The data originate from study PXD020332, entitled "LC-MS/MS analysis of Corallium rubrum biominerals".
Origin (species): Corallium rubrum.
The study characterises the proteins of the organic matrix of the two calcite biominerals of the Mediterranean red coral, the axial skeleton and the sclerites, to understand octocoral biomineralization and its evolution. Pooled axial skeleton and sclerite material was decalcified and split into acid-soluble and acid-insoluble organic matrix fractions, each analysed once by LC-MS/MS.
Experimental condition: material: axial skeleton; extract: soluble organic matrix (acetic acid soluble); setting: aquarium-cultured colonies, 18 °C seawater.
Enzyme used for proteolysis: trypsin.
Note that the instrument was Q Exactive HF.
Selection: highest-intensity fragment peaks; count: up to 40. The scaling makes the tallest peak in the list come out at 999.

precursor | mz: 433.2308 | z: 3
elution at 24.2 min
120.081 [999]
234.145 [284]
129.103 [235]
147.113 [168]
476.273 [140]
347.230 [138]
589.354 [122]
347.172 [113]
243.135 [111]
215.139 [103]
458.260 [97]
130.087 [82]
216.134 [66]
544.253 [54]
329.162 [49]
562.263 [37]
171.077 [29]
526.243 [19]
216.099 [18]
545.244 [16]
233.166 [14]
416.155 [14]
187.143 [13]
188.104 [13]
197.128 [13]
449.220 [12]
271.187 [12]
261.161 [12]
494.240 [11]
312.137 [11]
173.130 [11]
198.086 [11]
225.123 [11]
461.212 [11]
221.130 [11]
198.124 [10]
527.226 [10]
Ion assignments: [(120.081, "immonium F"), (129.103, "y1-H2O"), (130.087, "y1-NH3"), (147.113, "y1"), (188.104, "internal NT-CO"), (198.086, "internal NT-H2O"), (215.139, "internal IE-CO"), (216.099, "internal NT"), (216.134, "y2-H2O"), (225.123, "internal IE-H2O"), (233.166, "internal FI-CO"), (234.145, "y2"), (243.135, "internal IE"), (261.161, "internal FI"), (329.162, "b2-H2O"), (347.172, "b2"), (347.230, "y3"), (458.260, "y4-H2O"), (461.212, "b3"), (476.273, "y4"), (544.253, "b4-H2O"), (562.263, "b4"), (589.354, "y5")]
Match: KW(diox)NTFIELSK - probable, 90%
Modified residues: dioxidation on W2
Calculated monoisotopic mass: 1296.6714 Da
Precursor error: -0.6 ppm
Bonds covered: 8 of 9
Observed mass: 1296.671 Da
Stretches of unproven order: K1-W2